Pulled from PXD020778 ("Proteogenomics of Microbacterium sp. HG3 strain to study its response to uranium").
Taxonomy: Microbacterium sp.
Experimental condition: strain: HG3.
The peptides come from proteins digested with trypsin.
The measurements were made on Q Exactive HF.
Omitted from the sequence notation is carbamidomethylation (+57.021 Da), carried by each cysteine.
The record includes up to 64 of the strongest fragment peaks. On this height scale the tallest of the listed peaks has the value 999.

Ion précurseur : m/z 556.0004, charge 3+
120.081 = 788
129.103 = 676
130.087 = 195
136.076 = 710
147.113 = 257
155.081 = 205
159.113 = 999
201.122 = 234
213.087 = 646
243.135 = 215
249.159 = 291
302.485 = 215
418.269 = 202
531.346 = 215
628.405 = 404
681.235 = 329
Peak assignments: 129.103 y1-H2O, 130.087 y1-NH3, 147.113 y1, 155.081 b2-H2O, 159.113 y3^2, 201.122 y2-NH3, 531.346 y5, 628.405 y6
Match: TAVNVAGQALIPTIVAK, 0.90
Mods: none; Formula: C75H132N20O22; Monoisotopic mass: 1664.9825 Da; Precursor mass error: -1.9 ppm; Share of listed intensity explained: 48%; Cleavages seen: 4 of 16; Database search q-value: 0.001; Precursor neutral mass: 1664.979 Da; Residues the ladder does not order: T1-I11, T13-I14, V15-A16